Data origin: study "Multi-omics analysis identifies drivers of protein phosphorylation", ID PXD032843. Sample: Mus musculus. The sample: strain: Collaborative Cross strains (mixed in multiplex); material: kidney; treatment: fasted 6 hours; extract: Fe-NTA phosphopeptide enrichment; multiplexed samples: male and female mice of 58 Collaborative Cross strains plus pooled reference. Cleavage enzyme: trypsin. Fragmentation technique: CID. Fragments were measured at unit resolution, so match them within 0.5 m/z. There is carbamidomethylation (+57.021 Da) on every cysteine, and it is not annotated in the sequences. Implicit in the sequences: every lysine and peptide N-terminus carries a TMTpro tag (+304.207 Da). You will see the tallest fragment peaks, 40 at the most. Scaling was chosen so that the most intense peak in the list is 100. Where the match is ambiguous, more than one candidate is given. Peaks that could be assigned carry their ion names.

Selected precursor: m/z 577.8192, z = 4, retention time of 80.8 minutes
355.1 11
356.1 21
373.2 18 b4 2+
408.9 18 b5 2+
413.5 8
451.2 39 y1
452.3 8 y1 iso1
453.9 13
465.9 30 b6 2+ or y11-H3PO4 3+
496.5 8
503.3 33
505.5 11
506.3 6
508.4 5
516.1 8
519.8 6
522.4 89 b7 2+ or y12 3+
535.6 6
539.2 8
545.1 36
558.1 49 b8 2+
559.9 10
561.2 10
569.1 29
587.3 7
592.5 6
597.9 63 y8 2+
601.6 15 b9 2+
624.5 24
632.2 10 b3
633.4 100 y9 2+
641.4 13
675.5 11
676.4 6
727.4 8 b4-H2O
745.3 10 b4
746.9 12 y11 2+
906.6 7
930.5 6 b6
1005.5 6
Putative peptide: DLVLANLASPSS(ph)PAHK, 0.85; else DLVLANLASPS(ph)SPAHK, 0.10
PTMs: phosphorylation on S12; Formula: C87[13C]14H169N22[15N]4O32P; Monoisotopic mass: 2307.2485 Da; Precursor error: -0.3 ppm; Bond coverage: 8 of 15; Source protein: Telomeric repeat-binding factor 2 (Terf2, O35144); Residues: 356-371; Taxon: Mus musculus; Precursor neutral mass: 2307.248 Da; Stretches of unproven order: D1-V3, P10-H15